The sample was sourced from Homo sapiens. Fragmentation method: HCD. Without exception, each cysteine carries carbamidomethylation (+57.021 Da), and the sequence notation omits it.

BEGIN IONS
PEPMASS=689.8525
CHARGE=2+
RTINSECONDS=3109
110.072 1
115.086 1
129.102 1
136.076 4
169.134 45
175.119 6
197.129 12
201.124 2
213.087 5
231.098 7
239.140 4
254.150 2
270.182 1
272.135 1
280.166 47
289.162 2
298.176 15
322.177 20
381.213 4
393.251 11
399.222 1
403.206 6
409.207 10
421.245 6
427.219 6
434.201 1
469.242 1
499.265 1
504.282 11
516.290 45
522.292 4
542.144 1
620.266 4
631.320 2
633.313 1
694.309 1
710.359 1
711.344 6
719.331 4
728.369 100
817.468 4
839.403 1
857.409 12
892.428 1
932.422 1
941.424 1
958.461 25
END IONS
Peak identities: 175.12 [y1] | 289.16 [y2] | 403.21 [y3] | 516.29 [y4] | 631.32 [y5] | 728.37 [y6] | 857.41 [y7] | 958.46 [y8] | 322.18 [b3] | 421.25 [b4] | 522.29 [b5] | 272.14 [y2-NH3] | 499.27 [y4-NH3] | 710.36 [y6-H2O] | 711.34 [y6-NH3] | 839.40 [y7-H2O] | 504.28 [b5-H2O] | 197.13 [a2] | 393.25 [a4] | 201.12 [VT internal] | 213.09 [PD internal] | 231.10 [TE internal] | 280.17 [PVT-H2O internal] | 298.18 [PVT internal] | 427.22 [PVTE internal]
Peptide matches:
1. (pyro)-QLPVTEPDINNR (prob. 0.99)
Modified residues: cyclisation to pyroglutamate on the N-terminus | Calculated mass: 1377.6888 Da | Error: +1.2 ppm | Source protein: Protein Smaug homolog 1 (SAMD4A, Q9UPU9) | Taxon: Homo sapiens